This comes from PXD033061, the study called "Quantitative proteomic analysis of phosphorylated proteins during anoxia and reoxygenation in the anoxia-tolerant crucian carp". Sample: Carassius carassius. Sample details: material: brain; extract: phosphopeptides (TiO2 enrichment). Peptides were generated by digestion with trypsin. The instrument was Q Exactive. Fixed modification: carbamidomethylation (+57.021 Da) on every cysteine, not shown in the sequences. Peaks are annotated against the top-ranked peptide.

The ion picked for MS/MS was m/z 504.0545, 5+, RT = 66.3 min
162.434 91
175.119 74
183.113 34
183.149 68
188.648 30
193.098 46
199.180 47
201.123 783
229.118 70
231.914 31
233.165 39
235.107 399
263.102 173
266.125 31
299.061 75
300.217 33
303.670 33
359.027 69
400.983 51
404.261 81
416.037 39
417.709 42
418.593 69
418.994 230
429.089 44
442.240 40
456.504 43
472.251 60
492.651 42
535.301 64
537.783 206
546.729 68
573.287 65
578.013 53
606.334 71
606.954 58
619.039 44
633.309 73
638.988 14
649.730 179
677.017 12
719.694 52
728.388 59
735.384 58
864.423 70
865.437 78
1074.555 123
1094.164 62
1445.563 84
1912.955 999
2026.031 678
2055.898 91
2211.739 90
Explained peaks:
- 175.119: y1
- 404.261: y3
- 535.301: y4
- 606.334: y5
- 303.670: y5 2+
- 735.384: y6
- 864.423: y7
- 1074.555: y9
- 537.783: y9 2+
- 1912.955: y16
- 2026.031: y17
- 229.118: b2
- 201.123: a2
- 235.107: internal DF-CO
- 263.102: internal DF
Best candidate: DIDFLSEKDHNKPLEEAMTKR 99%
Elemental formula: C108H174N30O37S
Precursor mass error: -0.6 ppm
Share of listed intensity explained: 62%
Backbone bonds with an ion: 10 of 20
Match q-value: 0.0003
Protein: Inosine-5'-monophosphate dehydrogenase (LOC113063234, A0A6P6LXS1)
Position in protein: 187-207